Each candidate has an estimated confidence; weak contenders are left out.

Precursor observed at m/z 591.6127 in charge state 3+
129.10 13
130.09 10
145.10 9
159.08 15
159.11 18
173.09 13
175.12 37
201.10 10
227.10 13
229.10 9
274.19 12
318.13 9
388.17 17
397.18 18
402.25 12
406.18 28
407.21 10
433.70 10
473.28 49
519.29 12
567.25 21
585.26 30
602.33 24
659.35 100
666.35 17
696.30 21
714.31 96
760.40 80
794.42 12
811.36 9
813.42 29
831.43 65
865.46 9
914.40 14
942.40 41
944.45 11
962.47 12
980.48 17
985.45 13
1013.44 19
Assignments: 175.12 y1 +R | 274.19 y2 +V | 402.25 y3 +Q | 473.28 y4 +A | 659.35 y6 +GE | 760.40 y7 +T | 831.43 y8 +A | 962.47 y9 +M | 585.26 b5 | 714.31 b6 +E | 811.36 b7 +P | 406.18 b7 2+ | 942.40 b8 +M | 1013.44 b9 +A | 813.42 y8-H2O | 407.21 y8-H2O 2+ | 567.25 b5-H2O | 696.30 b6-H2O | 397.18 b7-H2O 2+ | 914.40 a8 | 985.45 a9 | 145.10 internal-AT-CO | 159.08 internal-TG | 173.09 internal-AT | 201.10 internal-PM-CO | 227.10 internal-EP | 229.10 internal-PM
Best match: ESRPDEPMATGEAQVR (prob. 0.99)
Modified residues: none | Molecular formula: C71H117N23O28S | Cleavages seen: 10 of 15 | Protein: Uncharacterized protein (FRAAL0890, Q0RSA8) | Neutral mass: 1771.816 Da | Stretches of unproven order: E1-D5, G11-E12
Another precursor seems to contribute: TTDAQFAATTR (2+, m/z 591.79): 318.13 b3 | 519.29 y5 | 666.35 y6 | 794.42 y7 | 865.46 y8 | 980.48 y9

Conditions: Organism of origin: Frankia alni ACN14a. Experimental condition: strain: ACN14a. Proteolytic enzyme: trypsin. Spectrometer: Q Exactive.